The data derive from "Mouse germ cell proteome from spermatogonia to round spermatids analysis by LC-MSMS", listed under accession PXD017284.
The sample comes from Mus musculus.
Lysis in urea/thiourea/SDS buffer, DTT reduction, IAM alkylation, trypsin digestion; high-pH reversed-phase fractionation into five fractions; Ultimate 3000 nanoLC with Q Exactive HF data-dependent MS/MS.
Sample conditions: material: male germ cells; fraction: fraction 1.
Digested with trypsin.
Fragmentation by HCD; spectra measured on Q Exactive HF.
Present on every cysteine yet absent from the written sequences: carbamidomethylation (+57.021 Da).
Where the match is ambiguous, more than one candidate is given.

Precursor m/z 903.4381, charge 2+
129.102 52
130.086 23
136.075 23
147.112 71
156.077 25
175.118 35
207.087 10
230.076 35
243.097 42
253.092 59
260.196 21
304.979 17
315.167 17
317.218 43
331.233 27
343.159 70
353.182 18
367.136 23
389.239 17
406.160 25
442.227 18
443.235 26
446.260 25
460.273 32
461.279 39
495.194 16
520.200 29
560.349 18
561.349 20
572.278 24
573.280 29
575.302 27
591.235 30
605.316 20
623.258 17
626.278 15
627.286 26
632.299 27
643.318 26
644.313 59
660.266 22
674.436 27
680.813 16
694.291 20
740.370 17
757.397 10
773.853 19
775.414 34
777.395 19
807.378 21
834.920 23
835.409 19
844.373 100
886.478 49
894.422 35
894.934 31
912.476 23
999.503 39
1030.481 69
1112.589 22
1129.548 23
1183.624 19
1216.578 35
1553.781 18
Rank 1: HN(deam)NQQALSHSIEEGLK
ID confidence: confident, 98%
Precursor mass error: -4.8 ppm | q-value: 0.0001 | Protein's organism: Mus musculus | Observed mass: 1804.862 Da | Residues whose order the peaks leave open: S10-I11
Annotated peaks:
129.102 52 y1-H2O
130.086 23 y1-NH3
136.075 23 none
147.112 71 y1
156.077 25 none
175.118 35 none
207.087 10 none
230.076 35 none
243.097 42 none
253.092 59 b2
260.196 21 y2
304.979 17 none
315.167 17 none
317.218 43 y3
331.233 27 none
343.159 70 none
353.182 18 none
367.136 23 b3
389.239 17 none
406.160 25 none
442.227 18 none
443.235 26 none
446.260 25 y4
460.273 32 none
461.279 39 none
495.194 16 b4
520.200 29 none
560.349 18 none
561.349 20 none
572.278 24 none
573.280 29 none
575.302 27 y5
591.235 30 none
605.316 20 none
623.258 17 b5
626.278 15 none
627.286 26 none
632.299 27 none
643.318 26 none
644.313 59 none
660.266 22 none
674.436 27 none
680.813 16 b12(2+)
694.291 20 b6
740.370 17 none
757.397 10 y7-H2O
773.853 19 b14(2+)
775.414 34 y7
777.395 19 y14(2+)
807.378 21 b7
834.920 23 y15(2+)
835.409 19 none
844.373 100 none
886.478 49 none
894.422 35 b8
894.934 31 parent-NH3(2+)
912.476 23 y8
999.503 39 y9
1030.481 69 none
1112.589 22 y10
1129.548 23 none
1183.624 19 y11
1216.578 35 none
1553.781 18 y14